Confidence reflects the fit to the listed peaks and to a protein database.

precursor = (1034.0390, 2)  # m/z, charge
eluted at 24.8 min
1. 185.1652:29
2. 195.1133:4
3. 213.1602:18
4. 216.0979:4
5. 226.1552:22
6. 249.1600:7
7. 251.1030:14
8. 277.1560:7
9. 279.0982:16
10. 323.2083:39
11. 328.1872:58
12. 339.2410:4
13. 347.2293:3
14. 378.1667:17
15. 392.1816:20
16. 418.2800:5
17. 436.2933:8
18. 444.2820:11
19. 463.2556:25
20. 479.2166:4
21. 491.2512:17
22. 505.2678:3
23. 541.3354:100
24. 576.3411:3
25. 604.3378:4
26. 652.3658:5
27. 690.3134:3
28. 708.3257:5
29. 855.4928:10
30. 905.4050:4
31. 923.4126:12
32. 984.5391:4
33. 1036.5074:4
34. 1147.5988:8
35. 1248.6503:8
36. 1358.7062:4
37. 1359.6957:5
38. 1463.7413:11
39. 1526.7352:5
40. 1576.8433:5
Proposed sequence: IVDYLSQTYEGKEPPKIS (99%)
PTMs: none; Calculated monoisotopic mass: 2066.0572 Da; Bonds covered: 11 of 17; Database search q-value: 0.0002; Source protein: Putative dihem cytochrome c (NITMOv2_3642, A0A0K2GGR8); Protein positions: 420-437; Observed mass: 2066.063 Da; Stretches of unproven order: I1-V2, S6-Q7, G11-E13, K16-S18
Fragment assignments: y5 = 541.3354, b3 = 328.1872, internal-PPK = 323.2083, a2 = 185.1652, a4 = 463.2556, internal-PK = 226.1552, internal-DYL = 392.1816, b2 = 213.1602, internal-VDY = 378.1667, b4 = 491.2512, internal-DY = 279.0982, internal-DY-CO = 251.1030, y13 = 1463.7413, y4 = 444.2820, y8 = 855.4928, y11 = 1248.6503, y10 = 1147.5988, internal-PPKI = 436.2933, internal-YL = 277.1560, internal-YL-CO = 249.1600, y6-H2O = 652.3658, b13 = 1526.7352, y12-H2O = 1358.7062, b5 = 604.3378, y9 = 984.5391, internal-PKI = 339.2410, internal-PP = 195.1133, internal-DYLS = 479.2166, internal-SQ = 216.0979, a5 = 576.3411, y3 = 347.2293

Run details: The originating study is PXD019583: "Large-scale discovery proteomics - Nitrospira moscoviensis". Sample: Nitrospira moscoviensis. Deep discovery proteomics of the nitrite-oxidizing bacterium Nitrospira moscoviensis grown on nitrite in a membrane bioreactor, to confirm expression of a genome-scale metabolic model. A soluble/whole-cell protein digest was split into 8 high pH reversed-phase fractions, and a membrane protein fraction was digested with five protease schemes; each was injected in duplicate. Recorded for this sample: strain: M-1; genome: NZ_CP011801.1; material: cells; medium: NOB mineral salts medium with nitrite; setting: membrane bioreactor, steady state; extract: membrane protein fraction (DDM solubilised). The digestion used trypsin. The spectra were recorded on Q Exactive.